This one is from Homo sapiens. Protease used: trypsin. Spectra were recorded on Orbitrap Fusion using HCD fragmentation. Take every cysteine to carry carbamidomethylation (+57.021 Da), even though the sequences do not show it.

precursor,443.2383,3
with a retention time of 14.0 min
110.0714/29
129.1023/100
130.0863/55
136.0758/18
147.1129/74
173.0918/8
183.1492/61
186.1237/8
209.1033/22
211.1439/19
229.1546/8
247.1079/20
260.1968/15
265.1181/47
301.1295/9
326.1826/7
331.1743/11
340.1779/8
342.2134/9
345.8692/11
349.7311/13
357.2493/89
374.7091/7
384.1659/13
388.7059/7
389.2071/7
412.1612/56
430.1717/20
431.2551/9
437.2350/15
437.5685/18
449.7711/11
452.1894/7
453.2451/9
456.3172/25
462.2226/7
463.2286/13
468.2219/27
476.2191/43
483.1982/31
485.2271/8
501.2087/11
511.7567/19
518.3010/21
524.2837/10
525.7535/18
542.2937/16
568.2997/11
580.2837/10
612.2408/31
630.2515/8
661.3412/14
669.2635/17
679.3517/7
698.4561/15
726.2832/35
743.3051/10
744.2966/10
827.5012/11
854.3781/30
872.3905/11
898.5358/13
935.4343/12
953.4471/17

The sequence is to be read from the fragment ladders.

In neutral form, the 3+ precursor at m/z 443.2383 has a mass of 1326.693 Da.

Reading from the C-terminal end, the y series starts at water plus a proton (19.018):
y1 147.1129: +128.0951 = K
y2 260.1968: +113.0839 = L/I
y3 357.2493: +97.0525 = P
y4 456.3172: +99.0679 = V
y? 698.4561: +242.1389 = maybe E + L/I, or K + N; order not shown
y? 827.5012: +129.0451 = E
y? 898.5358: +71.0346 = A
Whole peptide (MH+) minus the last y ion: 429.16 = an unassigned stretch

Series: b; read from: N-terminus; start: a proton (1.007):
b? 430.1717: +429.1644 = an unassigned stretch
b? 501.2087: +71.0370 = A
b? 630.2515: +129.0428 = E
b? 744.2966: +114.0451 = maybe N, or G + G
b? 872.3905: +128.0939 = K

Together the steps give {429.1644}AE{114.0451}KVPLK, with each open stretch written as its mass. I and L are not distinguished.

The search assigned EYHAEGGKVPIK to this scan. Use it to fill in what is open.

- EYH: calculated 429.165, observed 429.1644
- GG: calculated 114.043, observed 114.0451
The whole peptide comes to 1326.693 Da, against 1326.693 measured.

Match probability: 0.99
Fragment ions: H immonium 110.0714; y1-18 129.1023; y1-17 130.0863; Y immonium 136.0758; y1 147.1129; int. PI-28 183.1492; int. GK 186.1237; int. HA 209.1033; int. PI 211.1439; y2 260.1968; a2 265.1181; int. YH 301.1295; int. GGKV 342.2134; y10^3 345.8692; y7^2 349.7311; y3 357.2493; b3-18 412.1612; b3 430.1717; prec-18^3 437.2350; prec-18^3 M+1 437.5685; y9^2 449.7711; y4 456.3172; b4-18 483.1982; b4 501.2087; y10^2 518.3010; b10-18^2 525.7535; b5-18 612.2408; b5 630.2515; b6-18 669.2635; y7 698.4561; b7-18 726.2832; b7 744.2966; y8 827.5012; b8-18 854.3781; b8 872.3905; y9 898.5358; b9-18 953.4471